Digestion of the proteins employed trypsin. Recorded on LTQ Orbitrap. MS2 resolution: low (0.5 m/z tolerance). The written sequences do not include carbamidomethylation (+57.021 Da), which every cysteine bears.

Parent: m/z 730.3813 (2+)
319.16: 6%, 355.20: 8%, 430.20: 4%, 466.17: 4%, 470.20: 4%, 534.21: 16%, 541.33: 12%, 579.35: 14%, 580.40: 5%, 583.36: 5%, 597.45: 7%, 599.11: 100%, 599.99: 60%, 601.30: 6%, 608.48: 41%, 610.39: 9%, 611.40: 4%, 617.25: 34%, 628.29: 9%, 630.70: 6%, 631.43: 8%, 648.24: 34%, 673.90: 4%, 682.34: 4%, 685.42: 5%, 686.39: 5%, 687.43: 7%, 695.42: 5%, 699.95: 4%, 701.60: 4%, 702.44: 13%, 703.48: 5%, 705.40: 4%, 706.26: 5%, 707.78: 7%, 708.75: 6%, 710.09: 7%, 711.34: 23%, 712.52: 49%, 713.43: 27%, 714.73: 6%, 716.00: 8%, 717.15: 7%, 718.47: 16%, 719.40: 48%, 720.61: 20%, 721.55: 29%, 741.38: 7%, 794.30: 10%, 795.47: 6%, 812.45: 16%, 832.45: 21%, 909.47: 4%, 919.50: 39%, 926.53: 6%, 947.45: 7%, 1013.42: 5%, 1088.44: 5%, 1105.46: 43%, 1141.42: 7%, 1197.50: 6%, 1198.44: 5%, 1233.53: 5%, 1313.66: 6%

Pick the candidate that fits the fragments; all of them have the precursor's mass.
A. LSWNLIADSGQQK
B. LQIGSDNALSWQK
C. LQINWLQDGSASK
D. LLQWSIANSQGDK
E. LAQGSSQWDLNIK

The answer is D.

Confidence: 99%
Peak labels:
ion	m/z
y3	319.16
b3	355.20
y4-NH3	430.20
y5	534.21
b4	541.33
y11-H2O++	608.48
b5-H2O	610.39
y11++	617.25
b5	628.29
y6	648.24
y12++	673.90
y7	719.40
precursor-H2O++	721.55
b6	741.38
b7-H2O	794.30
b7	812.45
y8	832.45
b8-NH3	909.47
y9	919.50
b8	926.53
b9	1013.42
y10-NH3	1088.44
y10	1105.46
y11	1233.53
b12	1313.66